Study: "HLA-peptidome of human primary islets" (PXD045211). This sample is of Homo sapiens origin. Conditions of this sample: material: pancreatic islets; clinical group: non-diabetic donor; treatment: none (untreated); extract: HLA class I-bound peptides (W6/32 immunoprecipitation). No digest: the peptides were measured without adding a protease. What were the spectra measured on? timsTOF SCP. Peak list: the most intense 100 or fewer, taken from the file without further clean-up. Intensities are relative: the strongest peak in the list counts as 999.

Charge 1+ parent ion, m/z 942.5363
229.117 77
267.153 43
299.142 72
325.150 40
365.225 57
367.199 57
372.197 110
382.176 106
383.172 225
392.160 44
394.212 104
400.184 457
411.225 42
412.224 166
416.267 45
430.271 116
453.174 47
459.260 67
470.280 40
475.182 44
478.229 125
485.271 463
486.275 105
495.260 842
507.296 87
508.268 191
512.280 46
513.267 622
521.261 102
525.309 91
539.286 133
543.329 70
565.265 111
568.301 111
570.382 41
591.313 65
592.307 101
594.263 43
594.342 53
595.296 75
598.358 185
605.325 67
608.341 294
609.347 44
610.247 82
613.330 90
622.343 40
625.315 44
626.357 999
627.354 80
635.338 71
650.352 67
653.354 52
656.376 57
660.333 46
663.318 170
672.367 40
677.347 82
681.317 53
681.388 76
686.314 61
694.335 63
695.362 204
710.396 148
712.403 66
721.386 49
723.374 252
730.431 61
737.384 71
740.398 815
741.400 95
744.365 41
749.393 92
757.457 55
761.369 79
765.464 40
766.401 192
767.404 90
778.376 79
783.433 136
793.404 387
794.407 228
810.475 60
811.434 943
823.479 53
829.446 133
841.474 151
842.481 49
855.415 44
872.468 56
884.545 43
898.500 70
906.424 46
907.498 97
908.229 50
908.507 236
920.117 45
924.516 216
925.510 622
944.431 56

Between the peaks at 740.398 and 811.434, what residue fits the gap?
The gap amounts to 71.036; the matching residue is alanine (A) at residue mass 71.037.

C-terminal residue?
Residue: leucine or isoleucine (L/I).

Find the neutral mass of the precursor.
941.529 Da, the result of (m/z minus 1.00728) times 1.

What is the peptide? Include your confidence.
TPNSLLNAL, probability 99%

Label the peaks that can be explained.
382.18,b4-H2O
400.18,b4
412.22,int. PNSL
430.27,y4
485.27,a5
486.28,a5 isotope
495.26,b5-H2O
513.27,b5
525.31,int. PNSLL
598.36,a6
608.34,b6-H2O
609.35,b6-H2O isotope
626.36,b6
627.35,b6 isotope
712.40,a7
723.37,b7-NH3
740.40,b7
741.40,b7 isotope
783.43,a8
793.40,b8-H2O
794.41,b8-H2O isotope
811.43,b8
823.48,y8-H2O
841.47,y8
842.48,y8 isotope
924.52,precursor-H2O
925.51,precursor-NH3

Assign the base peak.
At m/z 626.357: b6, corresponding to the first 6 residues (TPNSLL), charge 1+.

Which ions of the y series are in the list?
y4 and y8.